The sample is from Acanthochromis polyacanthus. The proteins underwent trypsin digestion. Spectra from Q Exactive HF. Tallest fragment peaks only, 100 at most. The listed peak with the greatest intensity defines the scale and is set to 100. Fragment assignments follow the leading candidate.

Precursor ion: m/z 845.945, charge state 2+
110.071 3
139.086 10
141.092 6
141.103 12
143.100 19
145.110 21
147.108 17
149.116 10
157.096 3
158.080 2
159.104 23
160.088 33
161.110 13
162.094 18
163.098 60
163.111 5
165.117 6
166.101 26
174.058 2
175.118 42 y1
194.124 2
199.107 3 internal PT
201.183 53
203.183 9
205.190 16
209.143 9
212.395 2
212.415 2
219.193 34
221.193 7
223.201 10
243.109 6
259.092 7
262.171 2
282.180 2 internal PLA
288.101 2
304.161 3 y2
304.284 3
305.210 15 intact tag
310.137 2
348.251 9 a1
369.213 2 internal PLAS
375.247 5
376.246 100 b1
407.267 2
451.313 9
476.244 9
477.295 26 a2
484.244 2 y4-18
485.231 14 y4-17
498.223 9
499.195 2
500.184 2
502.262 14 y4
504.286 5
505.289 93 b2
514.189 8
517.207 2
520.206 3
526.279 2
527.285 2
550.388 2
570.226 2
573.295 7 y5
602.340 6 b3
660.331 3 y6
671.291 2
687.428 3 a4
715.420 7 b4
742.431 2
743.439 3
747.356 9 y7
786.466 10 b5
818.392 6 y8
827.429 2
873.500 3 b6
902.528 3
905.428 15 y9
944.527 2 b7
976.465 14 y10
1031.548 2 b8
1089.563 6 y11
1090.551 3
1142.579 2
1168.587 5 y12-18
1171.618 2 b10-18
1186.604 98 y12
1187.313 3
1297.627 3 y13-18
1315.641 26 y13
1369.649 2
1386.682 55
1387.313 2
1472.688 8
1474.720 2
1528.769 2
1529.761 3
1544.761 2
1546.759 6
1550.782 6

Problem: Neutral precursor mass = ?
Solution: Taking the proton mass 1.00728 off the m/z and then multiplying by 2 gives 1689.875 Da.

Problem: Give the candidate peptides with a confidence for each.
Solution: [+304.2054]-AEPLASASSAPTER (99%)

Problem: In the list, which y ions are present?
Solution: y1, y2, y4, y5, y6, y7, y8, y9, y10, y11, y12 and y13.